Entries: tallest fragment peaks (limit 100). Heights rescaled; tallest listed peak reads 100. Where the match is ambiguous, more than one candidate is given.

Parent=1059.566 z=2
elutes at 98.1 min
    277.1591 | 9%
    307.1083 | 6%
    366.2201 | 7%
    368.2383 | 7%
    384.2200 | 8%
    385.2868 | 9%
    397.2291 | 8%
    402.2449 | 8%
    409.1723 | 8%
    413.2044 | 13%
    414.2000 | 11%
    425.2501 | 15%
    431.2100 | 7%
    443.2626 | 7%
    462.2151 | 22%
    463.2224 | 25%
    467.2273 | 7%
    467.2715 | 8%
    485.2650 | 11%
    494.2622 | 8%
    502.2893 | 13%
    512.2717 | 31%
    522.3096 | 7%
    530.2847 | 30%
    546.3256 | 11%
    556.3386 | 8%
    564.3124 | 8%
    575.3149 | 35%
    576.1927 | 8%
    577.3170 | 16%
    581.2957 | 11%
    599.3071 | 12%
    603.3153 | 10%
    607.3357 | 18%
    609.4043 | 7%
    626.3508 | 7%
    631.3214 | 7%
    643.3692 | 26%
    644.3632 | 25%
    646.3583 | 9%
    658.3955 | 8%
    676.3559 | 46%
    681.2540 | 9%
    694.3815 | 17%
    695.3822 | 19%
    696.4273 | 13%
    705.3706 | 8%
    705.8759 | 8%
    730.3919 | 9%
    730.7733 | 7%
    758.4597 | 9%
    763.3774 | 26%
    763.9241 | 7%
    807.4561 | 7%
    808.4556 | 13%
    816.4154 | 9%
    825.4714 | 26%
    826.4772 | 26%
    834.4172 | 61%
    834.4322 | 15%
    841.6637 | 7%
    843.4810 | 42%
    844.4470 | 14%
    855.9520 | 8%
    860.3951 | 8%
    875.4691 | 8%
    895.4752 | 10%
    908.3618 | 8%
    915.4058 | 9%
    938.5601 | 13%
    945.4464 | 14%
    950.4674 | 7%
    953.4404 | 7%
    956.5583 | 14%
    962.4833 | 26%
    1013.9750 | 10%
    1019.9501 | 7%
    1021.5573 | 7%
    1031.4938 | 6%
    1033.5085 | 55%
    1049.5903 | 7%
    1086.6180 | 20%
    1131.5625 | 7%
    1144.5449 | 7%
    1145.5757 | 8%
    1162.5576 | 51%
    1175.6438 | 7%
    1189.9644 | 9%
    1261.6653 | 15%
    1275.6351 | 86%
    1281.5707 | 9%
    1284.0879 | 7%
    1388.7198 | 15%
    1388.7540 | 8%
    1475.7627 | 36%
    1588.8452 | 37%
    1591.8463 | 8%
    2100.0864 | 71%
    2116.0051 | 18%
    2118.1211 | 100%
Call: LESTVLSILEAQASTLADEK, very high, 99%
Modified residues: none
Chemical formula: C91H156N22O35
Cleavages seen: 13 of 19
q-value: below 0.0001
Source protein: Protein piccolo (PCLO, Q9Y6V0)
Species: Homo sapiens
Neutral mass: 2117.117 Da
Ions assigned:
| m/z | ion |
|---|---|
| 413.2044 | b4-H2O |
| 431.2100 | b4 |
| 462.2151 | y4 |
| 512.2717 | b5-H2O |
| 530.2847 | b5 |
| 575.3149 | y5 |
| 643.3692 | b6 |
| 676.3559 | y6 |
| 730.3919 | b7 |
| 763.3774 | y7 |
| 816.4154 | y8-H2O |
| 825.4714 | b8-H2O |
| 826.4772 | b8-H2O isotope |
| 834.4172 | y8 |
| 843.4810 | b8 |
| 844.4470 | y16++ |
| 938.5601 | b9-H2O |
| 945.4464 | y9-NH3 |
| 956.5583 | b9 |
| 962.4833 | y9 |
| 1033.5085 | y10 |
| 1144.5449 | y11-H2O |
| 1162.5576 | y11 |
| 1275.6351 | y12 |
| 1388.7198 | y13 |
| 1475.7627 | y14 |
| 1588.8452 | y15 |
| 2118.1211 | precursor |

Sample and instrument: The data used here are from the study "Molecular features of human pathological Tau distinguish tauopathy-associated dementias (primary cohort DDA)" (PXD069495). The sample was sourced from Homo sapiens. Sample conditions: material: cerebral cortex; clinical group: chronic traumatic encephalopathy; extract: sarkosyl-insoluble fraction. Cleaved with trypsin. Mass spectrometer: timsTOF Pro.